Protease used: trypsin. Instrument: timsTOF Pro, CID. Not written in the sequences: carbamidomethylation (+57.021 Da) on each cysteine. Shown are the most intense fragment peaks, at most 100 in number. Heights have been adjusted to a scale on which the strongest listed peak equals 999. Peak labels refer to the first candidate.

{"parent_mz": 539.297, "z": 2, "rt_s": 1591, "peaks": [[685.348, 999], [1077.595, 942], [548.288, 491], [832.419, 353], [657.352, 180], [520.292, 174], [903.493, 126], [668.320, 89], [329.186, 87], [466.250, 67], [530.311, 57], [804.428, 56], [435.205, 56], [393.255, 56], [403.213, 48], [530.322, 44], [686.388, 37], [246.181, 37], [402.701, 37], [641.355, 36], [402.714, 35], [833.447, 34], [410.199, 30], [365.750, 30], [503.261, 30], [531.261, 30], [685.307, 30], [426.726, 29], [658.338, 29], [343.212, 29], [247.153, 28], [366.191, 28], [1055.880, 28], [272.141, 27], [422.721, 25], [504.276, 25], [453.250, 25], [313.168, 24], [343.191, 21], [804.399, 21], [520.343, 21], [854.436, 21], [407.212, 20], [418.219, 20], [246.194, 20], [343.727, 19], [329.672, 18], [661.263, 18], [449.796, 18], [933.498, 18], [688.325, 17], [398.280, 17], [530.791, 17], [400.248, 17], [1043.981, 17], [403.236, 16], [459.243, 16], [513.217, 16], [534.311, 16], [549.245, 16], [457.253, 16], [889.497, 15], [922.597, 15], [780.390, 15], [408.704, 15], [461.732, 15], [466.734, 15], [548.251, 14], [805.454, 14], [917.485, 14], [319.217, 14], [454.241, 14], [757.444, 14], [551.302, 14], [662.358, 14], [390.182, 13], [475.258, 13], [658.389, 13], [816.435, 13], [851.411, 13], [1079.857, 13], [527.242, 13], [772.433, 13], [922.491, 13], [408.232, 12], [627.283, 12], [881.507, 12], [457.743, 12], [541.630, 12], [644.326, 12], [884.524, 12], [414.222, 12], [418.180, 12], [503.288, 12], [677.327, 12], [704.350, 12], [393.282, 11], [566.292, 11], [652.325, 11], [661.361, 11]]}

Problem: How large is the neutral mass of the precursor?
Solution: The m/z less the proton mass (1.00728), all multiplied by 2, is 1076.579 Da.

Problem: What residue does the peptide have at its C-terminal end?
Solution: K (lysine).

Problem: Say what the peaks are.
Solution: 246.181 = y2, 393.255 = y3, 530.311 = y4, 272.141 = b2, 435.205 = b3, 548.288 = b4, 685.348 = b5, 832.419 = b6, 466.250 = b7(2+), 903.493 = y7-18, 418.180 = b3-17, 531.261 = b4-17, 668.320 = b5-17, 457.743 = b7-17(2+), 407.212 = a3, 520.292 = a4, 657.352 = a5, 804.428 = a6, 530.791 = precursor-17(2+), 1077.595 = precursor

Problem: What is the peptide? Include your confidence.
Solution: RDYLHFVK (confidence 0.98)

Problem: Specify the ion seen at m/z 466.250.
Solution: Assignment for m/z 466.250: b7(2+), i.e. the first 7 residues (RDYLHFV), charge 2+.

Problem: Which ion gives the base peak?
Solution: m/z 685.348 is identified as b5, representing the first 5 residues (RDYLH), charge 1+.